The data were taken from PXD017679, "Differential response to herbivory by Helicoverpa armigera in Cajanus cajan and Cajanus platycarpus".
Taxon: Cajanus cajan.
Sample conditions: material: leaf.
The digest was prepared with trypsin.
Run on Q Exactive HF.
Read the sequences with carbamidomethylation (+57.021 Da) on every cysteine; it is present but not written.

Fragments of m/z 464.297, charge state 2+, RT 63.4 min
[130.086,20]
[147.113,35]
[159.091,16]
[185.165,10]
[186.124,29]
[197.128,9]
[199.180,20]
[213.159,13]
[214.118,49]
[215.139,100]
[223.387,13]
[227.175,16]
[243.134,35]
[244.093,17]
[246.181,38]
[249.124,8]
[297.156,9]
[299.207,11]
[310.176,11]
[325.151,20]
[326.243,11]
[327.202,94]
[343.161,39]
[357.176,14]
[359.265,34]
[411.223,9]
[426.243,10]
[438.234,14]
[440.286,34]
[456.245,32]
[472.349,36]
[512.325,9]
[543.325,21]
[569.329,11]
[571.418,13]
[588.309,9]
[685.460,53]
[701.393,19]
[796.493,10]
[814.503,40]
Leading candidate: LENVIVLK 0.50 or LENVIVIK 0.50
The sequence fits with Ile and with Leu.
Neutral mass: 926.579 Da
Annotation under the best match: y1 (147.113), y3 (359.265), y4 (472.349), y5 (571.418), y6 (685.460), y7 (814.503), b2 (243.134), b3 (357.176), b4 (456.245), b5 (569.329), y1-NH3 (130.086), y7-H2O (796.493), b4-H2O (438.234), a2 (215.139), internal VI-CO (185.165), internal NV-CO (186.124), internal VI (213.159), internal NV (214.118), internal EN (244.093), internal ENV-H2O (325.151), internal IVL (326.243), internal NVI (327.202), internal ENV (343.161)